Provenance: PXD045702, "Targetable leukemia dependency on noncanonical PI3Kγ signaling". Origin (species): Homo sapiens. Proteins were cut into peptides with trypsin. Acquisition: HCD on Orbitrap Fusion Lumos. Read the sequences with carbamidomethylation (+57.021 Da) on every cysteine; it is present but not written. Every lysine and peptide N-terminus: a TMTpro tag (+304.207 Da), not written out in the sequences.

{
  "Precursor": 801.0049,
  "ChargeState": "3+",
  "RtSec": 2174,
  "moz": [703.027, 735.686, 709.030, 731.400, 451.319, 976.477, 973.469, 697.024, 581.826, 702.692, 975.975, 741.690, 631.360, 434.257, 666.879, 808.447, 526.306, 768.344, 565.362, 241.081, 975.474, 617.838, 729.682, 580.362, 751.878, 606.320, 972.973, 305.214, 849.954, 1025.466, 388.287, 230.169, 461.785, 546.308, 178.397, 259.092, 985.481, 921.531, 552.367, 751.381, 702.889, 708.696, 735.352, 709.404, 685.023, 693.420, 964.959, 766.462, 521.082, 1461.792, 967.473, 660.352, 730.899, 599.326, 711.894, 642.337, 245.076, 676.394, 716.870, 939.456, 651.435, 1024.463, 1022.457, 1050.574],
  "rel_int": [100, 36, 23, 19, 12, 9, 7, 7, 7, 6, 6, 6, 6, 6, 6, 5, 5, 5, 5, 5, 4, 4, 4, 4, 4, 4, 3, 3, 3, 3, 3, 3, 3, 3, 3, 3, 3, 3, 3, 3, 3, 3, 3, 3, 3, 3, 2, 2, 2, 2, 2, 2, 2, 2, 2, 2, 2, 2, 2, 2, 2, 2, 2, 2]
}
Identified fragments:
- 451.319: y1
- 552.367: y2
- 651.435: y3
- 766.462: y4
- 461.785: y5^2
- 526.306: y6^2
- 606.320: b2
- 617.838: y8-98^2
- 768.344: parent-98^3
- 305.214: tag ion
Likeliest peptide: WDS(+79.97)ES(+79.97)NS(+79.97)ERDVTK
ID confidence: fairly high, 90%
Alternatives: n/a
Formula: C79[13C]14H150N21[15N]4O42P3 | Calculated monoisotopic mass: 2399.9934 Da | Precursor mass error: -0.2 ppm | Matched intensity: 11% | Backbone bonds with an ion: 7 of 12 | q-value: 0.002 | From protein: NK-tumor recognition protein (NKTR, P30414) | Position in protein: 885-897 | Order not shown by the fragments: W1-D2, S3-S7